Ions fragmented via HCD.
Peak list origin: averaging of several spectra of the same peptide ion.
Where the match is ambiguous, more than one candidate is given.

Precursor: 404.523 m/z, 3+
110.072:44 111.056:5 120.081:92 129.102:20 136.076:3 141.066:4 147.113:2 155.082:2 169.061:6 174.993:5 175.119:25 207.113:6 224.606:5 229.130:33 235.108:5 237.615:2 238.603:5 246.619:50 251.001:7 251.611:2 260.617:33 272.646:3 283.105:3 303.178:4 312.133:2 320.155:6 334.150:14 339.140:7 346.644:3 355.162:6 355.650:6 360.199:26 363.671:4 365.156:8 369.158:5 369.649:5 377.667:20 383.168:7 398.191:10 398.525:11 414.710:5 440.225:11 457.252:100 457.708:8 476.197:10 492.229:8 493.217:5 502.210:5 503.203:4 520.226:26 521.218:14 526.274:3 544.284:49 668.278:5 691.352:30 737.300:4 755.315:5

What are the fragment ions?
175.119 is y1 +R; 303.178 is y2 +Q; 360.199 is y3 +G; 457.252 is y4 +P; 229.130 is y4++; 544.284 is y5 +S; 272.646 is y5++; 691.352 is y6 +F; 414.710 is y7++ +H; 169.061 is b2 +Q(pyro)G; 283.105 is b3 +N; 668.278 is b6 +THF; 755.315 is b7 +S; 440.225 is y4-NH3; 526.274 is y5-H2O; 503.203 is b5-H2O; 737.300 is b7-H2O; 369.158 is b7-H2O++; 369.649 is b7-NH3++; 141.066 is a2; 398.525 is precursor-H2O+++; 155.082 is PG internal; 207.113 is FS-CO internal; 235.108 is FS internal; 110.072 is H immonium; 120.081 is F immonium

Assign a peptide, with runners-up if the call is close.
  Q(pyro)GNTHFSPGQR [confident, 99%]